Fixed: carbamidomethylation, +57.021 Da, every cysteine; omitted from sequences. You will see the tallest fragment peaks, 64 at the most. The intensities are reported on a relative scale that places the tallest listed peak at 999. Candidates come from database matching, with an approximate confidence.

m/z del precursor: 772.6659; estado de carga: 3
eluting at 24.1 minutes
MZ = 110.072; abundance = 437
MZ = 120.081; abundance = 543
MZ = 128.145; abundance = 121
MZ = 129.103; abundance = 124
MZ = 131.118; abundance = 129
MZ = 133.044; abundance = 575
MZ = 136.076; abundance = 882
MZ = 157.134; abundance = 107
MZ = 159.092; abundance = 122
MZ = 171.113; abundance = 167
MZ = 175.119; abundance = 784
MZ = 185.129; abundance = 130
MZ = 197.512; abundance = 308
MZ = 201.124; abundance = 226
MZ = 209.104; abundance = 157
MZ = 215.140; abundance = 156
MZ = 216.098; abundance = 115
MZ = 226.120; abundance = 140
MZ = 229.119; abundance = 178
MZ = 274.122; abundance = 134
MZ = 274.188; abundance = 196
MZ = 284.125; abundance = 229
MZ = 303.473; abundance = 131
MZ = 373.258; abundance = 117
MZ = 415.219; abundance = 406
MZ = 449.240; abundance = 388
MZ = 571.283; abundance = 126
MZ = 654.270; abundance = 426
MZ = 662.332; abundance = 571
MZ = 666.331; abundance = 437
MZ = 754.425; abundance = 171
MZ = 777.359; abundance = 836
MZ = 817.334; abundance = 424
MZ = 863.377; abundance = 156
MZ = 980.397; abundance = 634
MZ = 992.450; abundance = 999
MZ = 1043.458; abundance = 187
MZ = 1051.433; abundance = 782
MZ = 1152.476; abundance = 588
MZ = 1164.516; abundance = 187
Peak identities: y1 at 175.119, y2 at 274.188, y3 at 373.258, y5 at 662.332, y6 at 777.359, y8 at 992.450, y9 at 1152.476, b2 at 229.119, b6 at 654.270, b7 at 817.334, b8 at 980.397, b9 at 1051.433, b10 at 1164.516, a2 at 201.124, internal-LA-CO at 157.134, internal-LA at 185.129, internal-SQ at 216.098, internal-LC at 274.122, imm H at 110.072, imm C(cam) at 133.044, imm Y at 136.076
Interpretation: DLAGHCYYALCSQDCQ(deam)VVR (confident, 99%)
Molecular formula: C96H146N28O33S3
Calculated monoisotopic mass: 2314.9769 Da
Intensity explained: 69%
Backbone bonds with an ion: 12 of 18
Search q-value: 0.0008
From protein: Mucin-5AC (MUC5AC, P98088)
Position in protein: 4802-4820
Organism: Homo sapiens

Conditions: Biological source: Homo sapiens. Experimental condition: material: sputum. Protease for the digest: trypsin. The spectra were recorded on Q Exactive HF.